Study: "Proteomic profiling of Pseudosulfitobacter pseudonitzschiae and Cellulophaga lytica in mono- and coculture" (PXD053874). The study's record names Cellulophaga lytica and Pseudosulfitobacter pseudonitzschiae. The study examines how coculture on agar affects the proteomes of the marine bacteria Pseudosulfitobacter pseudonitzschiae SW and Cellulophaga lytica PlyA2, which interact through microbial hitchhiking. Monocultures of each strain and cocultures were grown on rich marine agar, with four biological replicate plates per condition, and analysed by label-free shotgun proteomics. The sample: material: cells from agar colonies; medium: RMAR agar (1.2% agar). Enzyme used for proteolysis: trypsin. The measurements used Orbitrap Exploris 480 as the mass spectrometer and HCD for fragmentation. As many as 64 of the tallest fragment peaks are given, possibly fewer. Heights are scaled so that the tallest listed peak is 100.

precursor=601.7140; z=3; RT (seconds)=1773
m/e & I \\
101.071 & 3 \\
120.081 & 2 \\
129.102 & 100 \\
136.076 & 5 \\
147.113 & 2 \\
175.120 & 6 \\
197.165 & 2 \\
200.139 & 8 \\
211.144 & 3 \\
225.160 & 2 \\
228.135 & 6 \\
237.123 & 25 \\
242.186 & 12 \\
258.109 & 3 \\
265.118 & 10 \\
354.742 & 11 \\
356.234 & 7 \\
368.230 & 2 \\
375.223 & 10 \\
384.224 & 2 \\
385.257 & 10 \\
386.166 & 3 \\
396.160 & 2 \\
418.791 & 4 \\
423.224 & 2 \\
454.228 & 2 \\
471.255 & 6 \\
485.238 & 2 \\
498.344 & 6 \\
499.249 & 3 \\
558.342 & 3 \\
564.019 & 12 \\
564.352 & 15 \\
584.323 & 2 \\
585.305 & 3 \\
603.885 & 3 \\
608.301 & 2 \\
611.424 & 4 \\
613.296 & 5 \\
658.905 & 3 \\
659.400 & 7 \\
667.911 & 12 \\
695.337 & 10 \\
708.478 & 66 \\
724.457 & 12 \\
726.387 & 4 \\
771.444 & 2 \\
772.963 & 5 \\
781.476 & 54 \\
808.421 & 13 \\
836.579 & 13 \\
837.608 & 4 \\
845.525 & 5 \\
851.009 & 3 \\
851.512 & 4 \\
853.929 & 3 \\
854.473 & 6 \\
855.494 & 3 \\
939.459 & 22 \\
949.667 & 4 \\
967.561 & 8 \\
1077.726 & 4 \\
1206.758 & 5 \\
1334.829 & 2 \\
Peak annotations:
- y(1)+, 175.120
- y(3)+, 385.257
- y(4)+, 498.344
- y(5)+, 611.424
- y(6)+, 708.478
- y(6)++, 354.742
- y(7)+, 836.579
- y(7)++, 418.791
- y(8)+, 949.667
- y(9)+, 1077.726
- y(10)+, 1206.758
- y(10)++, 603.885
- y(11)+, 1334.829
- y(11)++, 667.911
- y(12)++, 724.457
- y(13)++, 781.476
- y(14)++, 845.525
- y(14)+++, 564.019
- b(2)+, 242.186
- b(3)+, 356.234
- b(7)+, 854.473
- b(8)+, 967.561
- y(3)-NH3+, 368.230
- y(11)-H2O++, 658.905
- y(11)-NH3++, 659.400
- y(13)-NH3++, 772.963
- b(2)-NH3+, 225.160
- internal NI-CO, 200.139
- internal PL, 211.144
- internal NI, 228.135
- internal QE, 258.109
- internal QEQ, 386.166
- internal NIQE, 485.238
- internal IQEQ, 499.249
- immonium Q, 101.071
- y(14)+++ iso1, 564.352
Candidate: LKNIQEQIKPLLPLR
Confidence: very strong
Other contenders: none close
Modified residues: none; Precursor error: +3.3 ppm; Intensity explained: 57%; Backbone bonds with an ion: 13 of 14; Protein: Uncharacterized protein (Celly_2654, F0R9X6); Precursor neutral mass: 1802.120 Da; Residues whose order the peaks leave open: P13-L14